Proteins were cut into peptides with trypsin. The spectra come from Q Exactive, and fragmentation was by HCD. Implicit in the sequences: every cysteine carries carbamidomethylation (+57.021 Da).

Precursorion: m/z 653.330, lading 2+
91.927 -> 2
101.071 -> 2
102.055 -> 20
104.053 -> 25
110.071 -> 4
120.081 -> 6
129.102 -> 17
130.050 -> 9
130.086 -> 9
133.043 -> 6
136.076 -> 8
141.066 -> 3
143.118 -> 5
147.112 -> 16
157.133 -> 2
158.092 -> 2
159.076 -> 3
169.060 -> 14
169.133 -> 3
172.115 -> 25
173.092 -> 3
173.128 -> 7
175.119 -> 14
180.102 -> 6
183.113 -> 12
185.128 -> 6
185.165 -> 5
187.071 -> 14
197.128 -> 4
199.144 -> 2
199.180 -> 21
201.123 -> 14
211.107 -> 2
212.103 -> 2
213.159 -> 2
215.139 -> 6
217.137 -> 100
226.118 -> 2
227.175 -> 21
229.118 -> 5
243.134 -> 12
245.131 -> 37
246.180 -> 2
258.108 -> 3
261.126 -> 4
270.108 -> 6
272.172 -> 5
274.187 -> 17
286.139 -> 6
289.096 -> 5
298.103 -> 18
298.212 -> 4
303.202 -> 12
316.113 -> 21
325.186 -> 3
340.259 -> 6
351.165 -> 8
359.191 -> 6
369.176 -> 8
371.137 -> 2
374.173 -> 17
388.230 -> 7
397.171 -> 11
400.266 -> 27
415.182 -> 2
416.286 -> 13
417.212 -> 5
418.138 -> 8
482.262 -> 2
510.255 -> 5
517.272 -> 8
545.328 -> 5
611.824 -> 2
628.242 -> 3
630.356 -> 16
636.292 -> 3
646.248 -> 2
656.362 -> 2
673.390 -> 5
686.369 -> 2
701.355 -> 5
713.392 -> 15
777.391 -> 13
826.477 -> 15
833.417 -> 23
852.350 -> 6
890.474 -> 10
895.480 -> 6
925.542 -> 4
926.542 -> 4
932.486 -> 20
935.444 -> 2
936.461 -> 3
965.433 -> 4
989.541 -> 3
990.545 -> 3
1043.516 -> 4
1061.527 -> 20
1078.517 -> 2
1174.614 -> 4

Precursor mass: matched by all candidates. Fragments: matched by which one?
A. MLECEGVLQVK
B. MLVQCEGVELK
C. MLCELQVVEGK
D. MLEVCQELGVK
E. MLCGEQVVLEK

Candidate D: MLEVCQELGVK. Counting the matched b and y ions gives 7 for A, 5 for B, 4 for C, 13 for D and 4 for E.

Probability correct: 99%
Annotated peaks: y1 = 147.112 | y2 = 246.180 | y3 = 303.202 | y4 = 416.286 | y5 = 545.328 | y6 = 673.390 | y7 = 833.417 | y7²⁺ = 417.212 | y8 = 932.486 | y9 = 1061.527 | y10 = 1174.614 | b2 = 245.131 | b3 = 374.173 | y1-H2O = 129.102 | y1-NH3 = 130.086 | y6-NH3 = 656.362 | y9-H2O = 1043.516 | a2 = 217.137 | CQE internal = 418.138 | imm. Q = 101.071 | imm. E = 102.055 | imm. M = 104.053 | imm. C(cam) = 133.043
Another precursor seems to contribute: EGEVLM(ox)LENVR (2+), giving y1 = 175.119 | b2 = 187.071 | y2 = 274.187 | b3 = 316.113 | y3 = 388.230 | b4 = 415.182 | y4 = 517.272 | y5 = 630.356 | y6 = 777.391 | y7 = 890.474 | y8 = 989.541